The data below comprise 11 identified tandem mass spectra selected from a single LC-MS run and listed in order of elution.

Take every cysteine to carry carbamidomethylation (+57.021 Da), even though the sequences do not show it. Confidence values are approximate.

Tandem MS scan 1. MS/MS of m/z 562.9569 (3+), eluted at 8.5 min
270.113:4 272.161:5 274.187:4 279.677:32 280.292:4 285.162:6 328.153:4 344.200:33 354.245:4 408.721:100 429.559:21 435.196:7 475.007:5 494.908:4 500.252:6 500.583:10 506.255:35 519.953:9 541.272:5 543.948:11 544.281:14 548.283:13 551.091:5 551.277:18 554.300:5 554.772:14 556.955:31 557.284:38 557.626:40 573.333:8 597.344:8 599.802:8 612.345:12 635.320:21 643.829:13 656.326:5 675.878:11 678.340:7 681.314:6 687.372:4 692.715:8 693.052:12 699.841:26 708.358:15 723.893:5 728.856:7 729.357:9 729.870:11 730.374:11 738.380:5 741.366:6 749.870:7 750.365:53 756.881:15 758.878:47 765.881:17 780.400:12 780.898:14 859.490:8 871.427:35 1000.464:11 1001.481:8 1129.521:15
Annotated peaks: 279.677 -> y(4)++, 344.200 -> y(5)++ +E, 408.721 -> y(6)++ +E, 544.281 -> y(8)++ +RD, 643.829 -> y(10)++ +AQ, 708.358 -> y(11)++ +E, 758.878 -> y(12)++ +T, 506.255 -> y(12)+++, 543.948 -> y(13)+++ +L, 272.161 -> b(3) +GLT, 871.427 -> b(8), 1000.464 -> b(9) +E, 1129.521 -> b(10) +E, 756.881 -> b(13)++ +VQR, 599.802 -> y(9)-NH3++, 635.320 -> y(10)-NH3++, 699.841 -> y(11)-NH3++, 749.870 -> y(12)-H2O++, 750.365 -> y(12)-NH3++, 738.380 -> b(7)-H2O, 556.955 -> precursor-H2O+++, 557.284 -> precursor-NH3+++
Candidates:
1) GLTEAQRDEEVQRR, probability 99%
Theoretical neutral mass: 1685.8445 Da | Precursor mass error: +2.6 ppm | Bonds covered: 9 of 13

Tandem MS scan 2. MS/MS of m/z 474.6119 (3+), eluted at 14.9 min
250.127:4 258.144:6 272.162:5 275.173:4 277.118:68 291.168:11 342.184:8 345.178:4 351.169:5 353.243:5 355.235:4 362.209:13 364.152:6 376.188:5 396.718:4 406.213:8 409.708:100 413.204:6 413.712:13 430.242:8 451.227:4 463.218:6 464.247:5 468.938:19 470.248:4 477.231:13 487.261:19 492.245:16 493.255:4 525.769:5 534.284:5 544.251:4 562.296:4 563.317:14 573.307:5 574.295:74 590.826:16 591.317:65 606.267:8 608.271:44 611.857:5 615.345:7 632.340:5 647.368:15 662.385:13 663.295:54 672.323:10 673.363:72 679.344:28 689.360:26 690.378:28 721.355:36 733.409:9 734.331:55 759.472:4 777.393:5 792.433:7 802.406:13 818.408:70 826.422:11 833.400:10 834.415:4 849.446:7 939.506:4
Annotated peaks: 632.340 -> y(6), 689.360 -> y(7) +G, 345.178 -> y(7)++, 826.422 -> y(8) +H, 413.712 -> y(8)++, 939.506 -> y(9) +L, 470.248 -> y(9)++, 534.284 -> y(10)++ +Q, 590.826 -> y(11)++ +I, 647.368 -> y(12)++ +L, 672.323 -> y(7)-NH3, 525.769 -> y(10)-NH3++, 615.345 -> b(12)-H2O++, 468.938 -> precursor-NH3+++
Candidates:
1) KLIQLHGGEVTAR, probability 90%
Theoretical neutral mass: 1420.8150 Da | Precursor mass error: -0.8 ppm | Bonds covered: 7 of 12
Probably co-isolated: KTDFVVAGEDAGSK, charge 3, m/z 475.24; its peaks: 291.168 -> y(3), 477.231 -> y(5), 492.245 -> b(4), 591.317 -> b(5), 663.295 -> y(7), 690.378 -> b(6), 734.331 -> y(8), 833.400 -> y(9)

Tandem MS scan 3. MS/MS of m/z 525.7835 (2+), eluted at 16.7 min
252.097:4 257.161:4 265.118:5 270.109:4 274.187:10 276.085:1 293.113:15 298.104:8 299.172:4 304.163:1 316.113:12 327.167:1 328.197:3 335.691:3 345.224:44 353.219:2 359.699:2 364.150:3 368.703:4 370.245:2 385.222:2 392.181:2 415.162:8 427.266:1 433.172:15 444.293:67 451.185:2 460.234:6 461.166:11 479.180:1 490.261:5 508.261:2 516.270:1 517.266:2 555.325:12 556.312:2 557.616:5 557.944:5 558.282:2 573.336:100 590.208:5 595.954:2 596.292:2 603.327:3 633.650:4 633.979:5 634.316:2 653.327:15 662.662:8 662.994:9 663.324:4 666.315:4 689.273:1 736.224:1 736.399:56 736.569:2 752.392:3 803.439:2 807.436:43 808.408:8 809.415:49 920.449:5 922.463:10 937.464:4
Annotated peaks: 304.163 -> y(2) +ER, 490.261 -> y(4) +SV, 653.327 -> y(5) +Y, 327.167 -> y(5)++, 752.392 -> y(6) +V, 809.415 -> y(7) +G, 937.464 -> y(8) +Q, 299.172 -> b(3) +LQG, 385.222 -> y(3)-H2O, 920.449 -> y(8)-NH3, 460.234 -> y(8)-H2O++, 517.266 -> precursor-NH3++
Candidates:
1) LQGVYSVER, probability 99%
Theoretical neutral mass: 1049.5506 Da | Precursor mass error: +1.8 ppm | Bonds covered: 6 of 8
Probably co-isolated: EDAYEVAVR, charge 2, m/z 526.26; its peaks: 274.187 -> y(2), 316.113 -> b(3), 345.224 -> y(3), 444.293 -> y(4), 479.180 -> b(4), 573.336 -> y(5), 736.399 -> y(6), 807.436 -> y(7), 922.463 -> y(8)

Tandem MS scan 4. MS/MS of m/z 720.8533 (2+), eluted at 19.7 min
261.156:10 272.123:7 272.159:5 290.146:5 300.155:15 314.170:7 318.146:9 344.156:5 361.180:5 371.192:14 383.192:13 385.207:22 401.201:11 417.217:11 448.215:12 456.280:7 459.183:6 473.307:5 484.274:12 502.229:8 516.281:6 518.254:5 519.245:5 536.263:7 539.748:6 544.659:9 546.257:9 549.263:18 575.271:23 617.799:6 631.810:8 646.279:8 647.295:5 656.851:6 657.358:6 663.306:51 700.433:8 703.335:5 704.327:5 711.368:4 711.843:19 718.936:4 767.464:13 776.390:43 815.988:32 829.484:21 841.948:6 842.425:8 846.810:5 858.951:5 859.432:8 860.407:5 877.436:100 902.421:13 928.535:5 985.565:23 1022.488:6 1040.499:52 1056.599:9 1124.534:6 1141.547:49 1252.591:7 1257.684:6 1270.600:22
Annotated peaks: 290.146 -> y(2) +DR, 361.180 -> y(3) +A, 448.215 -> y(4) +S, 549.263 -> y(5) +T, 663.306 -> y(6) +N, 776.390 -> y(7) +L, 877.436 -> y(8) +T, 1040.499 -> y(9) +Y, 1141.547 -> y(10) +T, 1270.600 -> y(11) +E, 300.155 -> b(3) +GIE, 401.201 -> b(4) +T, 344.156 -> y(3)-NH3, 646.279 -> y(6)-NH3, 859.432 -> y(8)-H2O, 860.407 -> y(8)-NH3, 1022.488 -> y(9)-H2O, 1252.591 -> y(11)-H2O, 383.192 -> b(4)-H2O, 546.257 -> b(5)-H2O, 272.159 -> a(3), 711.843 -> precursor-H2O++
Candidates:
1) GIETYTLNTSADR, probability 99%
Theoretical neutral mass: 1439.6892 Da | Precursor mass error: +1.9 ppm | Bonds covered: 10 of 12
Probably co-isolated: IASNAGVEGAVVINK, charge 2, m/z 721.40; its peaks: 261.156 -> y(2), 473.307 -> y(4), 700.433 -> y(7), 829.484 -> y(8), 985.565 -> y(10), 1056.599 -> y(11), 1257.684 -> y(13)

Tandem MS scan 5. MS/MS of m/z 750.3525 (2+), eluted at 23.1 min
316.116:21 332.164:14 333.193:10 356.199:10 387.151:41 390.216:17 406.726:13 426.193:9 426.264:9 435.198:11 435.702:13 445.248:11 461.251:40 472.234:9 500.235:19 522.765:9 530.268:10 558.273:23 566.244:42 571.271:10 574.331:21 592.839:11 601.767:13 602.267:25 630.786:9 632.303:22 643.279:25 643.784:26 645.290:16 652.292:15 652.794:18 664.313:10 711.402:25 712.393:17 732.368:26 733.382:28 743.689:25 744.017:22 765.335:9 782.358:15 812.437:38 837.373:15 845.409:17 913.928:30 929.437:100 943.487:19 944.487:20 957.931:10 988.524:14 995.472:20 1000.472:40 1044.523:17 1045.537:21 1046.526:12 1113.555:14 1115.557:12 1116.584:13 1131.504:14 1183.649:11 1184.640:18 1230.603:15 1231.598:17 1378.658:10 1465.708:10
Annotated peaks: 333.193 -> y(2) +WK, 632.303 -> y(5) +PDS, 929.437 -> y(8) +PAE, 1000.472 -> y(9) +A, 1113.555 -> y(10) +L, 316.116 -> b(3) +DAE, 387.151 -> b(4) +A, 500.235 -> b(5) +L, 571.271 -> b(6) +A
Candidates:
1) DAEALAPAEPDSWK, probability 90%
Theoretical neutral mass: 1498.6940 Da | Precursor mass error: -2.4 ppm | Bonds covered: 6 of 13
Probably co-isolated: GSIYHSHSFDATMTHIAGWK, charge 3, m/z 749.35; its peaks: 390.216 -> y(3), 461.251 -> y(4), 574.331 -> y(5), 782.358 -> b(7), 812.437 -> y(7), 943.487 -> y(8), 1044.523 -> y(9)

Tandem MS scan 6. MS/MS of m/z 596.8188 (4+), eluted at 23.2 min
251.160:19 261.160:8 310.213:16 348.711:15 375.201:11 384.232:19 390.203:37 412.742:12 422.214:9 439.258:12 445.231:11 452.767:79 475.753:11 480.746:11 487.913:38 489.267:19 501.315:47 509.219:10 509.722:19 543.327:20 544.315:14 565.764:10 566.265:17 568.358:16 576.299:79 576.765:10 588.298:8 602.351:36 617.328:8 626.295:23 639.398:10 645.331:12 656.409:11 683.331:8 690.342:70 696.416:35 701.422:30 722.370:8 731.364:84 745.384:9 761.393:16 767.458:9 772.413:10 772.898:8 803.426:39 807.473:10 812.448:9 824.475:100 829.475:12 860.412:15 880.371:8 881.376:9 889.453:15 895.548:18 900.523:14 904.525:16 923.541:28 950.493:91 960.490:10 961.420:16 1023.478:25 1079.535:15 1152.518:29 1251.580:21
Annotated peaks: 501.315 -> y(4), 251.160 -> y(4)++, 745.384 -> y(6) +ED, 860.412 -> y(7) +D, 1023.478 -> y(8) +Y, 1152.518 -> y(9) +E, 576.765 -> y(9)++, 1251.580 -> y(10) +V, 626.295 -> y(10)++, 731.364 -> y(12)++ +PL, 487.913 -> y(12)+++, 384.232 -> b(3) +RQV, 568.358 -> b(5) +LA, 639.398 -> b(6) +A, 696.416 -> b(7) +G, 348.711 -> b(7)++, 767.458 -> b(8) +A, 824.475 -> b(9) +G, 412.742 -> b(9)++, 923.541 -> b(10) +V, 722.370 -> y(12)-H2O++, 895.548 -> a(10), 310.213 -> int. VPL, 439.258 -> int. PLVE
Candidates:
1) RQVLAAGAGVPLVEYDEDPKTR, probability 99%
Theoretical neutral mass: 2383.2496 Da | Precursor mass error: -1.5 ppm | Bonds covered: 13 of 21

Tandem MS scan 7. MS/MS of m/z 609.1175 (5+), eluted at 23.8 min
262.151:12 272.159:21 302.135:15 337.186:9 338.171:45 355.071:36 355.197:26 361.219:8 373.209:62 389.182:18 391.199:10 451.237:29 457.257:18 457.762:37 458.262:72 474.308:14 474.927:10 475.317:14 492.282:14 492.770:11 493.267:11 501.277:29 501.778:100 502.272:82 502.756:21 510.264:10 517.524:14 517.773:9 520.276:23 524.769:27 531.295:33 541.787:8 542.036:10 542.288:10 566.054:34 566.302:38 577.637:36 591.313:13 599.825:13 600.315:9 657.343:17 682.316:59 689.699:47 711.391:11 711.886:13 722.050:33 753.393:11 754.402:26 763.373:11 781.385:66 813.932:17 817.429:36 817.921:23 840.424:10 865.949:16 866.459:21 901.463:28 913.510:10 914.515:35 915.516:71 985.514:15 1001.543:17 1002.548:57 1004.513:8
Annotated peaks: 866.459 -> y(7), 711.391 -> y(12)++, 817.429 -> y(14)++ +PD, 865.949 -> y(15)++ +P, 577.637 -> y(15)+++, 901.463 -> y(16)++ +A, 985.514 -> y(18)++ +PA, 657.343 -> y(18)+++, 689.699 -> y(19)+++ +P, 722.050 -> y(20)+++ +P, 754.402 -> y(21)+++ +P, 510.264 -> b(5), 682.316 -> b(7) +GD, 781.385 -> b(8) +V, 391.199 -> b(8)++, 753.393 -> b(16)++, 763.373 -> b(8)-H2O, 272.159 -> int. ASL, 337.186 -> int. PPAA, 373.209 -> int. ASLT, 531.295 -> int. PPPPAA, 711.886 -> y(12)++ iso1
Candidates:
1) HASLTGDVPPPPAAPPDVKAEQKDLESFK, probability 90%
Theoretical neutral mass: 3040.5506 Da | Precursor mass error: +0.2 ppm | Bonds covered: 12 of 28

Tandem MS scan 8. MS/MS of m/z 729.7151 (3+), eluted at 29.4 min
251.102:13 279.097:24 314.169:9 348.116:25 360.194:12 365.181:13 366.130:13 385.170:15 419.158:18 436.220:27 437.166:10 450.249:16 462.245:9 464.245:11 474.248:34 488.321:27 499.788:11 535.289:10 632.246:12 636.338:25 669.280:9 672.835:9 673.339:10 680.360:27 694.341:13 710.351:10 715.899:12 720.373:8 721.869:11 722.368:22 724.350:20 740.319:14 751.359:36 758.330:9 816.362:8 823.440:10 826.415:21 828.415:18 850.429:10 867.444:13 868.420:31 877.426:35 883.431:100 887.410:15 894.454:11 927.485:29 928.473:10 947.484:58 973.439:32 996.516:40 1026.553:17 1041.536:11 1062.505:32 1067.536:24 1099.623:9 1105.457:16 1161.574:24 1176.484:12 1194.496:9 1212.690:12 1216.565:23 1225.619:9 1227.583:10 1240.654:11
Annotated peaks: 694.341 -> y(6), 751.359 -> y(7) +G, 850.429 -> y(8) +V, 947.484 -> y(9) +P, 474.248 -> y(9)++, 1062.505 -> y(10) +D, 1161.574 -> y(11) +V, 680.360 -> y(13)++ +VV, 828.415 -> b(9), 927.485 -> b(10) +V, 464.245 -> b(10)++, 1026.553 -> b(11) +V, 1240.654 -> b(13) +VD, 314.169 -> int. VVD
Candidates:
1) EKTGGLGANVVVDPVGGDIFDK, probability 90%
Theoretical neutral mass: 2186.1219 Da | Precursor mass error: +0.7 ppm | Bonds covered: 8 of 21

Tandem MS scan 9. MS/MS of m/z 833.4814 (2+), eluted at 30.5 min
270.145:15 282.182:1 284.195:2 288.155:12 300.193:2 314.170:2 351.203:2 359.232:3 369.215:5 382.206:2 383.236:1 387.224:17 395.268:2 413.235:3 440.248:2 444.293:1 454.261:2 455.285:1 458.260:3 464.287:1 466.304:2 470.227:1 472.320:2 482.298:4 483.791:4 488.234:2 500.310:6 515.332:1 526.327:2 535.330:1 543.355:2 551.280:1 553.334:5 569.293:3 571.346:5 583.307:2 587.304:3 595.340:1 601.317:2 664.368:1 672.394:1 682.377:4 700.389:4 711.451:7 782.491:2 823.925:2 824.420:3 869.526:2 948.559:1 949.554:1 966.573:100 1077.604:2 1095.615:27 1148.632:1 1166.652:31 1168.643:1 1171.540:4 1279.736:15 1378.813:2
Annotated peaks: 444.293 -> y(4), 515.332 -> y(5) +A, 711.451 -> y(7) +PV, 782.491 -> y(8) +A, 869.526 -> y(9) +S, 966.573 -> y(10) +P, 483.791 -> y(10)++, 1095.615 -> y(11) +E, 1166.652 -> y(12) +A, 1279.736 -> y(13) +L, 1378.813 -> y(14) +V, 288.155 -> b(3) +SSI, 387.224 -> b(4) +V, 500.310 -> b(5) +L, 571.346 -> b(6) +A, 700.389 -> b(7) +E, 383.236 -> y(8)-NH3++, 948.559 -> y(10)-H2O, 949.554 -> y(10)-NH3, 1077.604 -> y(11)-H2O, 270.145 -> b(3)-H2O, 369.215 -> b(4)-H2O, 482.298 -> b(5)-H2O, 553.334 -> b(6)-H2O, 682.377 -> b(7)-H2O, 543.355 -> a(6), 672.394 -> a(7), 282.182 -> int. SIV-H2O, 284.195 -> int. VLA, 300.193 -> int. SIV, 314.170 -> int. LAE
Candidates:
1) SSIVLAEPSAPVAGVLR, probability 99%
Theoretical neutral mass: 1664.9461 Da | Precursor mass error: +1.3 ppm | Bonds covered: 10 of 16

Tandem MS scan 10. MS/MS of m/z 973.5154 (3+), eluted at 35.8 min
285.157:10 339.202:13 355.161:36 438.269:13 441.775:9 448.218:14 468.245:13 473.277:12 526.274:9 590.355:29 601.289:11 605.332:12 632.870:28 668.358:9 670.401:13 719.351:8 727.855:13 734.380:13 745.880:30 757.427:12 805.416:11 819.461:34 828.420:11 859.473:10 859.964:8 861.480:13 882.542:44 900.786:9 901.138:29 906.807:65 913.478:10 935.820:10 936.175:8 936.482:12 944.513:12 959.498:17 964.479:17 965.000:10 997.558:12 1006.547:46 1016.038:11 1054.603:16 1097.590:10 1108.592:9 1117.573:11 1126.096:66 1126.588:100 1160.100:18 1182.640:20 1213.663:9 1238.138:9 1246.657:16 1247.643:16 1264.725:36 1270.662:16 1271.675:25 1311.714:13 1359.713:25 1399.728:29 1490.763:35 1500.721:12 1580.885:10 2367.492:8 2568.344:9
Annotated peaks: 882.542 -> y(8), 441.775 -> y(8)++, 997.558 -> y(9) +D, 1054.603 -> y(10) +G, 1264.725 -> y(12) +PL, 632.870 -> y(12)++, 1580.885 -> y(16), 859.473 -> y(17)++ +H, 959.498 -> y(19)++ +EA, 1016.038 -> y(20)++ +I, 1097.590 -> y(21)++ +Y, 1126.096 -> y(22)++ +G, 1182.640 -> y(23)++ +I, 1246.657 -> y(24)++ +Q, 1359.713 -> y(26)++ +PE, 906.807 -> y(26)+++, 935.820 -> y(27)+++ +S, 668.358 -> b(6), 1117.573 -> y(22)-NH3++, 1238.138 -> y(24)-NH3++, 355.161 -> int. PEQ, 468.245 -> int. PEQI, 1126.588 -> y(22)++ iso1
Candidates:
1) LSPEQIGYIEAHGTGTPLGDPIELAALR, probability 90%
Theoretical neutral mass: 2917.5185 Da | Precursor mass error: +2.0 ppm | Bonds covered: 14 of 27

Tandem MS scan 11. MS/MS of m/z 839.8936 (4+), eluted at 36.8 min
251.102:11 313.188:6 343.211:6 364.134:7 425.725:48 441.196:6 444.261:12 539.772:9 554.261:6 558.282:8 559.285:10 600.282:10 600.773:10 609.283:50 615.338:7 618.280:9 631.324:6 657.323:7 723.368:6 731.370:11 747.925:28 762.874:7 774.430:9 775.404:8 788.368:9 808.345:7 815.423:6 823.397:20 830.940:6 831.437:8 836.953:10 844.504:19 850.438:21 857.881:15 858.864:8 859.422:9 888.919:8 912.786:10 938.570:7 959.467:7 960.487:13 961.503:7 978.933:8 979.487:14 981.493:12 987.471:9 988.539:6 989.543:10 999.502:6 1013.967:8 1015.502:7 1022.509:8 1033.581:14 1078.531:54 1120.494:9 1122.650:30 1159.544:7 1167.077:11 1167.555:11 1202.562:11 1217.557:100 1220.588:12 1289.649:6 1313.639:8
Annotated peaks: 343.211 -> y(3) +PAR, 444.261 -> y(4) +T, 559.285 -> y(5) +D, 731.370 -> y(7) +TA, 859.422 -> y(8) +Q, 960.487 -> y(9) +T, 1120.494 -> y(10) +C, 1217.557 -> y(11) +P, 609.283 -> y(11)++, 251.102 -> b(2) +YS, 808.345 -> b(13)++, 857.881 -> b(14)++ +V, 1013.967 -> b(17)++ +LQA, 600.282 -> y(11)-H2O++, 600.773 -> y(11)-NH3++, 1313.639 -> y(12)-NH3, 657.323 -> y(12)-NH3++, 364.134 -> b(3)-H2O, 313.188 -> int. LQA
Candidates:
1) YSMPFFVHPYADCVLQALPCTQTADTPAR, probability 90%
Theoretical neutral mass: 3355.5464 Da | Precursor mass error: -0.3 ppm | Bonds covered: 12 of 28

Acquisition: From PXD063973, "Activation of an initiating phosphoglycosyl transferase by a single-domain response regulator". The material is from Myxococcus xanthus DK 1622. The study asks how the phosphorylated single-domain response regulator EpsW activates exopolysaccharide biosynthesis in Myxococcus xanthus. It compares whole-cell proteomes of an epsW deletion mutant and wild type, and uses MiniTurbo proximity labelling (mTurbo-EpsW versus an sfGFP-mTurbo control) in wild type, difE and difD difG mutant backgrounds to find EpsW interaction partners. The protease used was trypsin. Which instrument and fragmentation? Orbitrap Exploris 480 and HCD.